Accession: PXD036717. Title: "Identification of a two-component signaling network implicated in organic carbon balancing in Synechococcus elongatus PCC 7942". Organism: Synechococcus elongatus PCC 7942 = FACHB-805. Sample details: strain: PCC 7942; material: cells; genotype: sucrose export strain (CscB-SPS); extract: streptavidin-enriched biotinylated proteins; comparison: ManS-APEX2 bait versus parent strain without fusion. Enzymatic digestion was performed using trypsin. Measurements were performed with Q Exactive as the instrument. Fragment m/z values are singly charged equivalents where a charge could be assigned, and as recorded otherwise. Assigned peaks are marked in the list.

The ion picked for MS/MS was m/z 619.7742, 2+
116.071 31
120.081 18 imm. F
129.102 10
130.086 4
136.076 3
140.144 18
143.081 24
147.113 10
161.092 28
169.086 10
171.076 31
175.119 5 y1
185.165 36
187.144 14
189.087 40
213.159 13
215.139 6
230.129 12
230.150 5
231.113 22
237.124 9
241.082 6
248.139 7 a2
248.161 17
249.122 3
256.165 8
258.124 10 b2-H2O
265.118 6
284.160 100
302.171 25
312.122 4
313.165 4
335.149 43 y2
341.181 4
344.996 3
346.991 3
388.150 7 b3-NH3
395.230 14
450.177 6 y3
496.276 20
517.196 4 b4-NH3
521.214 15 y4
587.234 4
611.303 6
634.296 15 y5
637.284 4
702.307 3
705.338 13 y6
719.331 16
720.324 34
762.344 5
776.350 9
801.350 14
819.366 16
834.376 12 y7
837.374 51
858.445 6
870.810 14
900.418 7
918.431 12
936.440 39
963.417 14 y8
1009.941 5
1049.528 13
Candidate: QFEEALADC(+57.02)R (prob. 0.99)
Modified residues: carbamidomethylation on C9
Precursor mass error: -4.8 ppm
Backbone bonds with an ion: 8 of 9
Protein match: Phosphoglycerate kinase (pgk, Q31P73)
Order taken from the database: Q1-F2